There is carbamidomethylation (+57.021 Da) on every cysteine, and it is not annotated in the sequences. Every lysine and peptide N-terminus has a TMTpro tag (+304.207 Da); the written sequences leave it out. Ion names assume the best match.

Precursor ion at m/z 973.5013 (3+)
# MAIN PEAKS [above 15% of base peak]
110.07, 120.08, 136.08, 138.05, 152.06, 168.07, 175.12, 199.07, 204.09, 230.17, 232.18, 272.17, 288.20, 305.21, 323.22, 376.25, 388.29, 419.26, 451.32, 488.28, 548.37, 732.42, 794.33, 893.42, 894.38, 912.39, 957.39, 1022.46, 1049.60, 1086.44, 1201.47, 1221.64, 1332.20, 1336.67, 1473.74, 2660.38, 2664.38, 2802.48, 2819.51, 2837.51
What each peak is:
| m/z | ion |
|---|---|
| 175.12 | y1 |
| 288.20 | y2 |
| 732.42 | y6 |
| 1049.60 | y9 |
| 1221.64 | y11 |
| 1336.67 | y12 |
| 1473.74 | y13 |
| 419.26 | b1 |
| 488.28 | b2-H3PO4 |
| 110.07 | imm(H) |
| 120.08 | imm(F) |
| 305.21 | tag ion |
Ranking:
* NS[Phospho]LKEANHDGDFGITLTELR: 0.90
Mods: phosphorylation on S2
Formula: C111[13C]14H203N30[15N]4O43P
Monoisotopic mass: 2917.4832 Da
Protein match: Plasma membrane calcium-transporting ATPase 1 (Atp2b1, G5E829)
Protein positions: 16-35
Organism: Mus musculus
Neutral mass: 2917.482 Da

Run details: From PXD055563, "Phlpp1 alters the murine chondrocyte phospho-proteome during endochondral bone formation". The sample originates from Mus musculus. Conditions of this sample: material: chondrocytes; extract: phosphopeptide enriched (Fe-NTA); fraction: 08. Protein digestion was performed with trypsin. MS/MS acquired on Orbitrap Fusion Lumos.